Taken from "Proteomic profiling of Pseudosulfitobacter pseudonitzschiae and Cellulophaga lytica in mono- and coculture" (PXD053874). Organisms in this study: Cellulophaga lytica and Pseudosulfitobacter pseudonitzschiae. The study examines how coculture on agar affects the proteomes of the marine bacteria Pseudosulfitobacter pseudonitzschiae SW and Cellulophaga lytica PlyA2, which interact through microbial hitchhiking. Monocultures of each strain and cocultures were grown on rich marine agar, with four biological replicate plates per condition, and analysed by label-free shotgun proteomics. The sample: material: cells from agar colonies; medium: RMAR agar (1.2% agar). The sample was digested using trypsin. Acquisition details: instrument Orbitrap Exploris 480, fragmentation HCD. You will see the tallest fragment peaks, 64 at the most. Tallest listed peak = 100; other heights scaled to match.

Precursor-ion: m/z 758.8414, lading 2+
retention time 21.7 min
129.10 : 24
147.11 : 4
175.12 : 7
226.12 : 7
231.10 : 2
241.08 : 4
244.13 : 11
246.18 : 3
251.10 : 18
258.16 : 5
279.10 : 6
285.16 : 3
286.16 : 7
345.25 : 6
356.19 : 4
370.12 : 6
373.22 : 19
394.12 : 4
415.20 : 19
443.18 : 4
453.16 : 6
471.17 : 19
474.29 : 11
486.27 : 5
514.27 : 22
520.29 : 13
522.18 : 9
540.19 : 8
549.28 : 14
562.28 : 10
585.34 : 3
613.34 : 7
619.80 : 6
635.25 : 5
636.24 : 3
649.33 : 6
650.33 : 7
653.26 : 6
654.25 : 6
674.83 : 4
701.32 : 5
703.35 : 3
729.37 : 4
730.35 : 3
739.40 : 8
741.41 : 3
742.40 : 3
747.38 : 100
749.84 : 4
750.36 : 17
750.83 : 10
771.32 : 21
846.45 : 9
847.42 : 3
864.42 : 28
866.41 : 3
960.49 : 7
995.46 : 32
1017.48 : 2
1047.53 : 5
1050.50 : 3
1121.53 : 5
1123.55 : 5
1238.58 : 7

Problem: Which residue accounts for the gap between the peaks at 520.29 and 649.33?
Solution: gap=129.04; residue=glutamate (E); residue mass=129.04

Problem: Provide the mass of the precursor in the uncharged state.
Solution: From (m/z − 1.00728) × 2 we get 1515.668 Da.

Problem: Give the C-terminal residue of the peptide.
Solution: Arginine, written R.

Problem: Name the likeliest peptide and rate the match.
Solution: DYDKMNTEFPTR (prob. 99%)

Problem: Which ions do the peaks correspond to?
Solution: 175.12 is y1, 373.22 is y3, 520.29 is y4, 649.33 is y5, 864.42 is y7, 995.46 is y8, 1123.55 is y9, 562.28 is y9(2+), 1238.58 is y10, 619.80 is y10(2+), 701.32 is y11(2+), 279.10 is b2, 394.12 is b3, 653.26 is b5, 356.19 is y3-NH3, 635.25 is b5-H2O, 636.24 is b5-NH3, 251.10 is a2, 749.84 is prec-H2O(2+)

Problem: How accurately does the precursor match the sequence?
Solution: We calculate m/z 758.8405, so the error is +1.2 ppm.

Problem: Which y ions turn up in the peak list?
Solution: y1, y3, y4, y5, y7, y8, y9, y10 and y11.

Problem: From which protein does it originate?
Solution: Glycoside hydrolase family 127 protein (Celly_1799, F0RBY8, Cellulophaga lytica), residues 437 to 448.

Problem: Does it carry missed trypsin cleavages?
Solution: 1, after K4.